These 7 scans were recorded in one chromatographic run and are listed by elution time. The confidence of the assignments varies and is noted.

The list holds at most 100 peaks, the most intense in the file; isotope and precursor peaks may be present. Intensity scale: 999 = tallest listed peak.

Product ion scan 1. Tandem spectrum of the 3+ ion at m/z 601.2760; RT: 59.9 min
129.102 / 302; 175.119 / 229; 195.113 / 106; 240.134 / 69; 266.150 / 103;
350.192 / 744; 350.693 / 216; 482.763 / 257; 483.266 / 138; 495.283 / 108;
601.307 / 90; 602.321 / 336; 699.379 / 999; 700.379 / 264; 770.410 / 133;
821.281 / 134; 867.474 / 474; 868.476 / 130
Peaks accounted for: 175.119 y1, 699.379 y6, 350.192 y6^2, 770.410 y7, 867.474 y8, 482.763 y9^2, 240.134 b2-NH3, 195.113 internal PP, 266.150 internal PPA, 350.693 y6^2 13C, 483.266 y9^2 13C, 700.379 y6 13C, 868.476 y8 13C
Peptide: QKS[Phospho]PDSDPPAPPQTTR (medium, 70%); alternatively QKSPDS[Phospho]DPPAPPQTTR (very low, 15%)
Measured neutral mass: 1800.806 Da

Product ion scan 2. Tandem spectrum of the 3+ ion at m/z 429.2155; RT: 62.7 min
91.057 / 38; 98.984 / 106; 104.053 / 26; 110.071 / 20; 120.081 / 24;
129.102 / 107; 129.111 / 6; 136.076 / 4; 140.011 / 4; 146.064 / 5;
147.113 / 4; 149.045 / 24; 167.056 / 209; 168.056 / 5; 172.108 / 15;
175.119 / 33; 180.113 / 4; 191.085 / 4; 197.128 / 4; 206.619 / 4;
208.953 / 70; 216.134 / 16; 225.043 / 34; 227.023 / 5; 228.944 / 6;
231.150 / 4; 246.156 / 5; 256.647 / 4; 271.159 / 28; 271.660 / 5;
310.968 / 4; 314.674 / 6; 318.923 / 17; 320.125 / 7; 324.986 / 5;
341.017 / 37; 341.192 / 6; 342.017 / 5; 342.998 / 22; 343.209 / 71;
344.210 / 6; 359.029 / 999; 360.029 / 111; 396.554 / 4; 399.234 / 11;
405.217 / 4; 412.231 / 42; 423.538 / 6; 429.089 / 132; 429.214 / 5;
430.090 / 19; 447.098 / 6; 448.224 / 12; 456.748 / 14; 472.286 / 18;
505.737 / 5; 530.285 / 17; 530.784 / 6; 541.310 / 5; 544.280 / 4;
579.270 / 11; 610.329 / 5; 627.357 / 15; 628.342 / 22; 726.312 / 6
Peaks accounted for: 175.119 y1, 246.156 y2, 343.209 y3, 172.108 y3^2, 505.737 y9^2, 579.270 y10^2, 448.224 b4, 412.231 y4-H3PO4, 206.619 y4-H3PO4^2, 627.357 y6-H3PO4, 399.234 y8-H3PO4^2, 456.748 y9-H3PO4^2, 530.285 y10-H3PO4^2, 544.280 b5-NH3, 396.554 parent-H3PO4^3, 423.538 parent-NH3^3, 429.214 parent^3, 120.081 immonium F, 344.210 y3 13C, 530.784 y10-H3PO4^2 13C
Peptide: KFDGLSKS[Phospho]PAR (fairly high, 85%)
Measured neutral mass: 1284.625 Da

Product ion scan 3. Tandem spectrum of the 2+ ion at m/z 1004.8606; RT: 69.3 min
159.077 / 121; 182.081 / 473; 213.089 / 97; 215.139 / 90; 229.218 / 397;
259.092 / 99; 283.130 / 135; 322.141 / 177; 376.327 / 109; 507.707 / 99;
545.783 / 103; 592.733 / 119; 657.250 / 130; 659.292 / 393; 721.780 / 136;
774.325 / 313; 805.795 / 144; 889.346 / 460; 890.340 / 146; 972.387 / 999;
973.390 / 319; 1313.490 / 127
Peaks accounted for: 182.081 y1, 283.130 y2, 659.292 b5, 774.325 b6, 889.346 b7, 322.141 y3-H2O, 972.387 b8-H3PO4, 592.733 b10-H3PO4^2, 657.250 b11-H3PO4^2, 721.780 b12-H3PO4^2, 159.077 internal GT, 213.089 internal PD, 259.092 internal EE, 973.390 b8-H3PO4 13C
Peptide: C[Carbamidomethyl]RVNEDDT[Phospho]PDEEEGTY (high, 99%)
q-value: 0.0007 | Measured neutral mass: 2007.707 Da

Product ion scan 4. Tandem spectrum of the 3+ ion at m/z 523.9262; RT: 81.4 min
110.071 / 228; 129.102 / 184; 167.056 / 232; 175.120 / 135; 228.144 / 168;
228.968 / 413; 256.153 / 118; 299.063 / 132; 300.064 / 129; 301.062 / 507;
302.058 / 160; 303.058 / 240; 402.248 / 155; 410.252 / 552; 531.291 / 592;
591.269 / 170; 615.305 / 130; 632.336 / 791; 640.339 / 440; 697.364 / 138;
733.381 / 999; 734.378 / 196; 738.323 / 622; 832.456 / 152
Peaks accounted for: 175.120 y1, 402.248 y3, 531.291 y4, 632.336 y5, 733.381 y6, 832.456 y7, 228.144 b2, 738.323 b6, 615.305 y5-NH3, 410.252 b4-H3PO4, 591.269 b5-H2O, 256.153 b5-H3PO4^2, 640.339 b6-H3PO4, 734.378 y6 13C
Peptide: RAS[Phospho]ITEVTTENLR (high, 99%)
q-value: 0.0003 | Measured neutral mass: 1568.757 Da

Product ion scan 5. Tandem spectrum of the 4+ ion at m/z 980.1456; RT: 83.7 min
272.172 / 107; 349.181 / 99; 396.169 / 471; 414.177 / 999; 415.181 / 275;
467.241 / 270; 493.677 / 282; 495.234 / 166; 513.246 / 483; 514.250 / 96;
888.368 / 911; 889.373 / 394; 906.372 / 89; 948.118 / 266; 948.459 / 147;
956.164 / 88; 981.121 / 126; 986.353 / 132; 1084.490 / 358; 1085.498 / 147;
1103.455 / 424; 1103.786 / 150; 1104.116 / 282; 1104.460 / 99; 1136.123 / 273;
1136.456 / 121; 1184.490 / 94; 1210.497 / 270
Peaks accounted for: 349.181 y3, 986.353 y8, 493.677 y8^2, 888.368 y16^2, 1184.490 y21^2, 414.177 b3, 513.246 b4, 906.372 b15^2, 1084.490 y10-H3PO4, 396.169 b3-H2O, 495.234 b4-H2O, 415.181 b3 13C, 514.250 b4 13C, 1085.498 y10-H3PO4 13C
Peptide: EHFVPDDEIDSEHM[Oxidation]NESDKYASGSPVPS[Phospho]EEDSSR (very low, 35%); alternatively EHFVPDDEIDSEHM[Oxidation]NESDKYASGSPVPSEEDS[Phospho]SR (very low, 10%); alternatively EHFVPDDEIDSEHM[Oxidation]NESDKYASGSPVPSEEDSS[Phospho]R (very low, 10%)
Measured neutral mass: 3916.553 Da

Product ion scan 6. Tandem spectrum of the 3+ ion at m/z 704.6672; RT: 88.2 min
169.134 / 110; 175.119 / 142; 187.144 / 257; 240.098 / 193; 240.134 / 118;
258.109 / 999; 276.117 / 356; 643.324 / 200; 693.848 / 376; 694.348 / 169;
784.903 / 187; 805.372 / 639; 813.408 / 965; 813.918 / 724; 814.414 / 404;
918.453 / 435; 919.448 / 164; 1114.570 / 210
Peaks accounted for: 175.119 y1, 805.372 y6, 918.453 y7, 1114.570 y9, 643.324 y11^2, 693.848 y12^2, 276.117 b3, 784.903 y14-H3PO4^2, 813.408 y15-H3PO4^2, 258.109 b3-H2O, 694.348 y12^2 13C, 919.448 y7 13C
Peptide: SSTIGS[Phospho]ITNGPVIDEKEER (fairly high, 95%)
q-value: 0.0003 | Measured neutral mass: 2110.980 Da

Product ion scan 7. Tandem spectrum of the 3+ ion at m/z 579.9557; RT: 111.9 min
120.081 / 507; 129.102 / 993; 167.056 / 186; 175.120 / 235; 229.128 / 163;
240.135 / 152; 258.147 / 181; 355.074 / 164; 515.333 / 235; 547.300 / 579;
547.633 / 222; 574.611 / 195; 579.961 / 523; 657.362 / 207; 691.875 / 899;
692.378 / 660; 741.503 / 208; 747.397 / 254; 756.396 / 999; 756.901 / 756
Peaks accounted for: 175.120 y1, 515.333 y4, 741.503 y6, 657.362 y11^2, 258.147 b2, 691.875 y12-H3PO4^2, 756.396 y13-H3PO4^2, 240.135 b2-H2O, 547.300 parent-H3PO4^3, 579.961 parent^3, 547.633 parent-H3PO4^3 13C, 692.378 y12-H3PO4^2 13C, 756.901 y13-H3PO4^2 13C
Peptide: KES[Phospho]EDRGDILNLLR (fairly high, 90%)
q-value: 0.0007 | Measured neutral mass: 1736.845 Da

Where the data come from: The biological source of the sample is Caenorhabditis elegans. The study asks how C. elegans encodes a learned salt concentration, and seeks neuronal targets of the kinase PKC-1. Neuron-specific proteins were biotinylated by pan-neuronal TurboID and enriched with streptavidin. Total and phosphopeptide profiles were then compared between pkc-1 loss-of-function mutants and worms expressing gain-of-function pkc-1 pan-neuronally, in triplicate. Conditions of this sample: material: whole animals, neuronal proteins labelled by TurboID; genotype: pan-neuronal pkc-1(A160E) gain of function; pan-neuronal TurboID; time: young adult; extract: streptavidin-enriched proteins, phosphopeptides. The proteins underwent trypsin digestion. Run on Q Exactive HF, fragmented with HCD.